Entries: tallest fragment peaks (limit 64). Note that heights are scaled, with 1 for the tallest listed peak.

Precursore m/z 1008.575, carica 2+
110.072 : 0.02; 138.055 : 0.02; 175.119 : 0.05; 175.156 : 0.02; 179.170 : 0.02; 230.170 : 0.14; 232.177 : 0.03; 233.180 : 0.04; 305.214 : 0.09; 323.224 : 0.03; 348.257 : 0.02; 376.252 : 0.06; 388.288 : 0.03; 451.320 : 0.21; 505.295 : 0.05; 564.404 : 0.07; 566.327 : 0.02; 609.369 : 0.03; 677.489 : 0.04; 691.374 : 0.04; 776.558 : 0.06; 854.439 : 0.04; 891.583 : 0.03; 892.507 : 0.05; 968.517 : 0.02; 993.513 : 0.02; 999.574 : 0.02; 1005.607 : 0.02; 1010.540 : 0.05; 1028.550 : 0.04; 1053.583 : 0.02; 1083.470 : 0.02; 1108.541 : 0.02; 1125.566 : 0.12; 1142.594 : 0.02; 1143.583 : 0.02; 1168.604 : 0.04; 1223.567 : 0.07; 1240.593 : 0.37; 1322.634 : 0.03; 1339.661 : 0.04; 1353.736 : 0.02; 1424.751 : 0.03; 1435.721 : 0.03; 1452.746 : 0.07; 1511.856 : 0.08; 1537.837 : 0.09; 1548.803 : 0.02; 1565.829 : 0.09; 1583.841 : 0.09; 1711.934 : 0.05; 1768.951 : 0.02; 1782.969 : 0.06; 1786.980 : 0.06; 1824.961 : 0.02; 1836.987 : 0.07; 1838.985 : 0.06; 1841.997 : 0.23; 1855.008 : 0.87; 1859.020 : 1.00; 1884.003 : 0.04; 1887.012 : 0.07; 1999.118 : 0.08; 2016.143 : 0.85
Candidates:
  [TMTpro]-AEWYRDDVLLK[TMTpro] (confidence 0.99)
PTMs: a TMTpro tag on the N-terminus and a TMTpro tag on K11
Calculated monoisotopic mass: 2015.1337 Da
Matched intensity: 44%
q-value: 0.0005
Organism: Homo sapiens
Order not fixed by the main ion series: none
Marked peaks:
  451.320 y1
  564.404 y2
  677.489 y3
  776.558 y4
  891.583 y5
  1511.856 y9
  376.252 b1
  505.295 b2
  691.374 b3
  854.439 b4
  1010.540 b5
  1125.566 b6
  1240.593 b7
  1339.661 b8
  1452.746 b9
  1565.829 b10
  993.513 b5-17
  1108.541 b6-17
  1223.567 b7-17
  1322.634 b8-17
  1435.721 b9-17
  1548.803 b10-17
  348.257 a1
  1424.751 a9
  1537.837 a10
  999.574 prec-18^2+
  2016.143 prec
  305.214 tag ion

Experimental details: organism=Homo sapiens. Protein cleavage by trypsin. Spectrometer: Q Exactive HF-X. Peaks come from MaxQuant's processed lists, in which most multiply charged fragments are given as 1+.